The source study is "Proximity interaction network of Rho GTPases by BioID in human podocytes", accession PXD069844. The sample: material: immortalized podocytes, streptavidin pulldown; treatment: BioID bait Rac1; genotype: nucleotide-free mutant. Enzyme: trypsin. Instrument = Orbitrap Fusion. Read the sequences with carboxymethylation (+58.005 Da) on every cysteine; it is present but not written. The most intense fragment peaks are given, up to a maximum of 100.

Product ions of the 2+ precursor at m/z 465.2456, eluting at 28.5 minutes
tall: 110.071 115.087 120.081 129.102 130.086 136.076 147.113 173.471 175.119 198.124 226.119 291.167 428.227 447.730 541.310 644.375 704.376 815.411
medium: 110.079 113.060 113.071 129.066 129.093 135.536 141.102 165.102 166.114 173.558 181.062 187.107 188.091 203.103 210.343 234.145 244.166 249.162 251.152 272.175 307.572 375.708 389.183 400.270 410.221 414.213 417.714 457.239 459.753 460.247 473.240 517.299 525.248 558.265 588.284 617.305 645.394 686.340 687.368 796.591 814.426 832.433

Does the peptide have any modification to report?
No.

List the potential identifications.
PQYLHGSK [confident]

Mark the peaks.
mz,ion
129.102,y1-H2O+
704.376,y6+
226.119,b2+
110.071,Imm-H
428.227,y4+
147.113,y1+
815.411,y7-NH3+
130.086,y1-NH3+
136.076,Imm-Y
291.167,y3+
198.124,a2+
541.310,y5+
832.433,y7+
414.213,YLH internal
234.145,y2+
814.426,y7-H2O+
389.183,b3+
251.152,LH internal